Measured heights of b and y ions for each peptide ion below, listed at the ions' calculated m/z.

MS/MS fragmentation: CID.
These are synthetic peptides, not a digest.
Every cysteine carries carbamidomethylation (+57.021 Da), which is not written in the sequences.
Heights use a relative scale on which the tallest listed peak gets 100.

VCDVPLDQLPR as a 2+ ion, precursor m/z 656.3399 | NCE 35
"260.106","8" [b2];
"272.172","7" [y2];
"371.216","1" [y6++];
"375.133","29" [b3];
"385.256","3" [y3];
"419.743","1" [y7++];
"469.277","1" [y8++];
"474.202","33" [b4];
"513.314","3" [y4];
"526.790","1" [y9++];
"571.254","1" [b5];
"606.806","5" [y10++];
"628.341","4" [y5];
"684.339","1" [b6];
"741.425","1" [y6];
"799.365","2" [b7];
"838.478","100" [y7];
"927.424","2" [b8];
"937.547","6" [y8];
"1040.508","8" [b9];
"1052.573","17" [y9];
"1137.561","1" [b10];
"1212.604","1" [y10]

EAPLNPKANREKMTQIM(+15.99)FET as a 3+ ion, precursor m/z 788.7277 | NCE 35
"249.108","4" [y2];
"298.140","1" [b3];
"396.177","6" [y3];
"411.224","1" [b4];
"411.229","1" [b8++];
"468.251","3" [b9++];
"525.267","9" [b5];
"543.212","13" [y4];
"546.301","4" [b10++];
"610.823","6" [b11++];
"622.320","4" [b6];
"637.294","7" [y10++];
"656.296","16" [y5];
"674.870","10" [b12++];
"715.344","6" [y11++];
"740.390","31" [b13++];
"750.414","28" [b7];
"772.366","12" [y12++];
"784.355","1" [y6];
"790.914","1" [b14++];
"807.884","6" [y13++];
"821.452","4" [b8];
"854.944","12" [b15++];
"871.932","5" [y14++];
"885.402","24" [y7];
"911.486","49" [b16++];
"920.458","96" [y15++];
"935.495","5" [b9];
"977.480","39" [y16++];
"985.003","57" [b17++];
"1016.443","6" [y8];
"1034.022","13" [y17++];
"1058.537","40" [b18++];
"1082.548","100" [y18++];
"1091.596","9" [b10];
"1123.059","18" [b19++];
"1144.538","2" [y9];
"1220.638","1" [b11];
"1273.580","2" [y10];
"1348.733","1" [b12];
"1429.681","1" [y11];
"1479.774","1" [b13]

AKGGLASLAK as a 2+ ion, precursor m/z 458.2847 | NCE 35
"147.113","2" [y1];
"200.139","14" [b2];
"214.137","1" [b5++];
"218.150","1" [y2];
"245.155","1" [y5++];
"257.161","1" [b3];
"301.697","1" [y6++];
"314.182","1" [b4];
"330.208","1" [y7++];
"331.234","1" [y3];
"349.713","1" [b8++];
"385.232","1" [b9++];
"418.266","3" [y4];
"422.766","15" [y9++];
"427.266","7" [b5];
"489.303","6" [y5];
"498.303","1" [b6];
"585.336","1" [b7];
"602.387","2" [y6];
"659.409","7" [y7];
"698.420","3" [b8];
"716.430","100" [y8];
"769.457","6" [b9];
"844.525","1" [y9]

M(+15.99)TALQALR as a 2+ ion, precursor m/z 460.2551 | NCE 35
"175.119","18" [y1];
"244.153","1" [y4++];
"249.090","75" [b2];
"288.203","19" [y2];
"300.695","1" [y5++];
"320.127","28" [b3];
"336.214","1" [y6++];
"359.240","52" [y3];
"433.212","25" [b4];
"487.299","67" [y4];
"561.270","13" [b5];
"600.383","100" [y5];
"632.307","7" [b6];
"671.420","97" [y6];
"745.391","14" [b7];
"772.468","9" [y7]

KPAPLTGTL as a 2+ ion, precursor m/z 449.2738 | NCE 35
"132.102","12" [y1];
"226.155","28" [b2];
"233.150","15" [y2];
"254.168","2" [b5++];
"290.171","13" [y3];
"297.192","38" [b3];
"304.692","2" [b6++];
"333.203","1" [b7++];
"383.727","76" [b8++];
"391.219","20" [y4];
"394.245","2" [b4];
"504.303","3" [y5];
"507.329","45" [b5];
"601.356","51" [y6];
"608.377","45" [b6];
"665.398","27" [b7];
"672.393","29" [y7];
"766.446","100" [b8];
"769.445","1" [y8]

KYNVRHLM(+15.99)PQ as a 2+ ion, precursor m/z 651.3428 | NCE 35
"244.129","32" [y2];
"292.166","1" [b2];
"321.157","1" [y5++];
"331.193","1" [b5++];
"391.165","5" [y3];
"399.208","2" [y6++];
"406.208","2" [b3];
"456.264","3" [b7++];
"504.249","15" [y4];
"505.277","32" [b4];
"578.308","100" [b9++];
"587.295","34" [y9++];
"641.308","4" [y5];
"661.378","4" [b5];
"797.409","5" [y6];
"798.437","6" [b6];
"896.477","3" [y7];
"911.521","4" [b7];
"1010.520","2" [y8];
"1058.556","33" [b8];
"1155.609","37" [b9];
"1173.583","4" [y9]